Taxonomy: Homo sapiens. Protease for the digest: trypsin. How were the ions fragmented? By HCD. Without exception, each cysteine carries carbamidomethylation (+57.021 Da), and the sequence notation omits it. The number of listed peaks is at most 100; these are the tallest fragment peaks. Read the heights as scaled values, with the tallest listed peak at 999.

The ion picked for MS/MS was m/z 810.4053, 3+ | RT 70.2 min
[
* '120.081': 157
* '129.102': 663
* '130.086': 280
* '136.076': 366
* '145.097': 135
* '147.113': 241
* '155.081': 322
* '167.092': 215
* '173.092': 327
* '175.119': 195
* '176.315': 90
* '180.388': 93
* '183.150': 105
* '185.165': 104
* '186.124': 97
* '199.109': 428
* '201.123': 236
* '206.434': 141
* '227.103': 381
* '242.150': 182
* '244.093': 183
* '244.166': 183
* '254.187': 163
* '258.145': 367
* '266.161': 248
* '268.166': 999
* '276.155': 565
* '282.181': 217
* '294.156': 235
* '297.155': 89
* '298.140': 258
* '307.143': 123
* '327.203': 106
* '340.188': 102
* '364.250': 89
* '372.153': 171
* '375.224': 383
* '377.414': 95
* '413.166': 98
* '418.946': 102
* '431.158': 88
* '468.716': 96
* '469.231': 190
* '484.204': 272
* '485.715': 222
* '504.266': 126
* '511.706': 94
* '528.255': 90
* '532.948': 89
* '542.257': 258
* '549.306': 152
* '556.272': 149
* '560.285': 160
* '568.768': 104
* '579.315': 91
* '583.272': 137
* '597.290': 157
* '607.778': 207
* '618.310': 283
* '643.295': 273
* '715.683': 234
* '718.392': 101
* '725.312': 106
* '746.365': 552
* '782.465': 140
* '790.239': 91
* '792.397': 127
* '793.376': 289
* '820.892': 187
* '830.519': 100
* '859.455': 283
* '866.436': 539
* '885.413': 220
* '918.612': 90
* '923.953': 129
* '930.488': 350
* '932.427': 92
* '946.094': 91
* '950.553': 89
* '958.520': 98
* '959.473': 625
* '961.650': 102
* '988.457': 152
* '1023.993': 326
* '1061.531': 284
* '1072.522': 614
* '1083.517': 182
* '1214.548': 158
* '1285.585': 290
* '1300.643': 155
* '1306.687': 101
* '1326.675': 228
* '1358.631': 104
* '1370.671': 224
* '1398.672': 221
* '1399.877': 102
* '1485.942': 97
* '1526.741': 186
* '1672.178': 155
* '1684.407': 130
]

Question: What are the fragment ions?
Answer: y1 +K at 147.113, y2 +E at 276.155, y3 +V at 375.224, y4 +E at 504.266, y5 +N at 618.310, y6 +Q at 746.365, y7 +I at 859.455, y8 +A at 930.488, y9 +M at 1061.531, y15(2+) at 866.436, y16(2+) +D at 923.953, y17(2+) +A at 959.473, y18(2+) +E at 1023.993, y19(2+) +P at 1072.522, b2 +AT at 173.092, y1-H2O at 129.102, y1-NH3 at 130.086, y2-H2O at 258.145, b2-H2O at 155.081, b3-H2O at 268.166, a2 at 145.097, ADG internal at 244.093, PEA internal at 298.140, LPE internal at 340.188, QNE internal at 372.153, PEAD internal at 413.166

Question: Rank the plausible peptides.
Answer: ATLPEADGERQSIMAIQNEVEK, confident

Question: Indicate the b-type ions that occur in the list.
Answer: b2.

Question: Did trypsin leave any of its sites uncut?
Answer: 1, C-terminal to R10.

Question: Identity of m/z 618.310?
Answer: m/z 618.310 is labelled y5, which refers to the last 5 residues (NEVEK), charge 1+.

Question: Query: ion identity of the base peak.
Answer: The peak at m/z 268.166 comes from b3-H2O, that is, the first 3 residues (ATL), charge 1+ after loss of water.